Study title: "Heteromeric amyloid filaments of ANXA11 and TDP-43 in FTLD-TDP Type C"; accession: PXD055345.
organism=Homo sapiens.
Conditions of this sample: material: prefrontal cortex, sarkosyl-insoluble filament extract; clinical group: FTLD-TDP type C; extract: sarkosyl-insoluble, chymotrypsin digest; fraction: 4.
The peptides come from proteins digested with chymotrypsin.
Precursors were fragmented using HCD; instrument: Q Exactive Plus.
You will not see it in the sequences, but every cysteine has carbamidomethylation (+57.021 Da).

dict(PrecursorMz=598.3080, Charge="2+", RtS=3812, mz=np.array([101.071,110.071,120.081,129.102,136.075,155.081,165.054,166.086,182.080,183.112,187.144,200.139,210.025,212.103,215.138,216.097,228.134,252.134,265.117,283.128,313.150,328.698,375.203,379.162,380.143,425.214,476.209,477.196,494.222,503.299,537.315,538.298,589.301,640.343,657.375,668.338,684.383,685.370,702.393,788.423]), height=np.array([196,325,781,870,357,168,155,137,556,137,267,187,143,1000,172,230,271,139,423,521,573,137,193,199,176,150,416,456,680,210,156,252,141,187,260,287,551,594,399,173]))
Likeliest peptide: QAKNLFPNTY
Probability correct: 0.90
Mods: none
Elemental formula: C55H82N14O16
Calculated mass: 1194.6033 Da
Cleavages seen: 3 of 9
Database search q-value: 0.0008
From protein: Choline-phosphate cytidylyltransferase A (PCYT1A, P49585)
Taxon: Homo sapiens
Measured neutral mass: 1194.601 Da
Cleavage: one end was not made by the enzyme
Peak annotations:
a1 101.071
F immonium 120.081
Y immonium 136.075
y1 182.080
int(AK) 200.139
int(PN) 212.103
int(NT) 216.097
int(NL) 228.134
y2-H2O 265.117
y2 283.128
int(PNT) 313.150
int(NLF) 375.203
y3-H2O 379.162
y3-NH3 380.143
b4-NH3 425.214
y4-H2O 476.209
y4-NH3 477.196
y4 494.222
int(KNLF) 503.299
b5-H2O 537.315
b5-NH3 538.298
parent-H2O^2 589.301
b6-H2O 684.383
b6-NH3 685.370
b6 702.393